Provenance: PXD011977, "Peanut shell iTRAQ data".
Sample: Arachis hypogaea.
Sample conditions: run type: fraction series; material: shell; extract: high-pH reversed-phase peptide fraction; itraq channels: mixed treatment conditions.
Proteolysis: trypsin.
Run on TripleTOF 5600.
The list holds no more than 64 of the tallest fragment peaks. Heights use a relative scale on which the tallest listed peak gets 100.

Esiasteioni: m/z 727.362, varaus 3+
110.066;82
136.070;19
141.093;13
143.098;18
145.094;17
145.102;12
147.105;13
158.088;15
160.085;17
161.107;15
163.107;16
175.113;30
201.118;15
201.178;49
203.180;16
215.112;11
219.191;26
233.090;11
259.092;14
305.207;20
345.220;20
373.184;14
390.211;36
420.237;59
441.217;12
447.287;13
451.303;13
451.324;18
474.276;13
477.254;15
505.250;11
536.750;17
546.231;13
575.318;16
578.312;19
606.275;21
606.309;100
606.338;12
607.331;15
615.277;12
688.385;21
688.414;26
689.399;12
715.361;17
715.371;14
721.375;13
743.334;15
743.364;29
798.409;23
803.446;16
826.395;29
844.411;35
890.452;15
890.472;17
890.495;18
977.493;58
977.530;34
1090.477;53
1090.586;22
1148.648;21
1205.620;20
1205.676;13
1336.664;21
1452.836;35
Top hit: [+304.2054]-DGEHTMDISSDLTELGR
ID confidence: 99%
Other candidates: none close
Mods: an iTRAQ 8-plex tag on the N-terminus
Chemical formula: C82[13C]7H146N25[15N]O35S
Matched intensity: 39%
Backbone bonds with an ion: 13 of 16
Order taken from the database: S10-D11, L15-R17
Explained peaks: y2-17 (215.112); y3 (345.220); b1 (420.237); y4 (474.276); b2 (477.254); y5 (575.318); a3 (578.312); b3 (606.309); y6 (688.385); a4 (715.371); b4 (743.364); b5-18 (826.395); b5 (844.411); y8 (890.452); y9 (977.493); b7 (1090.477); y10 (1090.586); y11 (1205.620); y12 (1336.664)